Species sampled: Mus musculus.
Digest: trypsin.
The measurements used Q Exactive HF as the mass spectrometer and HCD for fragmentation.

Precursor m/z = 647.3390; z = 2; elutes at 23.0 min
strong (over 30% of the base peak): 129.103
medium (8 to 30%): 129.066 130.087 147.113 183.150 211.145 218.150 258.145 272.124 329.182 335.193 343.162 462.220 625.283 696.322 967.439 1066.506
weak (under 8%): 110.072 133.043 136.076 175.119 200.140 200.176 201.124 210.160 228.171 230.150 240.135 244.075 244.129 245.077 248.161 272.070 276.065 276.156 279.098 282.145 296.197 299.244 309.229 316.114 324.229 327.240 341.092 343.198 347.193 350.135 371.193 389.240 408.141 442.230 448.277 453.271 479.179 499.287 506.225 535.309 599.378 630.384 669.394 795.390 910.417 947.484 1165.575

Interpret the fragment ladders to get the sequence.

The uncharged mass of the precursor at m/z 647.3390 (2+) is 1292.663 Da.

y ions: C-terminus first, starting mass water plus a proton (19.018):
y1 147.113: +128.095 = K
y2 218.150: +71.037 = A
y3 347.193: +129.043 = E
y4 462.220: +115.027 = D
y5 625.283: +163.063 = Y
y6 696.322: +71.039 = A
y7 795.390: +99.068 = V
y8 910.417: +115.027 = D
y9 967.439: +57.022 = G
y10 1066.506: +99.067 = V
y11 1165.575: +99.069 = V
Going from the last y ion to the whole peptide (MH+): 128.10 = K

b ladder as read from the N-terminus, with a proton (1.007) as the base:
b2 228.171: +227.164 = possibly K + V
b3 327.240: +99.069 = V
b5 499.287: +172.047 = possibly D + G
b7 669.394: +170.107 = possibly A + V, or G + L/I
b9 947.484: +278.090 = possibly D + Y, or F + M, or M + M(+15.99)
Beyond the last b ion, up to the whole peptide (MH+, less water): 328.18 = residues left unassigned

The peptide that matches is KVVGDVAYDEAK, with a calculated mass of 1292.661 Da.

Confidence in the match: 0.99
Ions assigned: 129.10 is y_1-18, 130.09 is y_1-17, 136.08 is imm(Y), 147.11 is y_1, 200.14 is y_2-18, 200.18 is a_2, 201.12 is y_2-17, 210.16 is b_2-18, 211.15 is b_2-17, 218.15 is y_2, 228.17 is b_2, 245.08 is int DE, 272.12 is int VGD, 279.10 is int YD, 299.24 is a_3, 309.23 is b_3-18, 316.11 is int DEA, 327.24 is b_3, 329.18 is y_3-18, 343.16 is int GDVA, 347.19 is y_3, 350.14 is int AYD, 371.19 is int VVGD, 408.14 is int YDE, 462.22 is y_4, 479.18 is int AYDE, 499.29 is b_5, 625.28 is y_5, 669.39 is b_7, 696.32 is y_6, 795.39 is y_7, 910.42 is y_8, 947.48 is b_9, 967.44 is y_9, 1066.51 is y_10, 1165.58 is y_11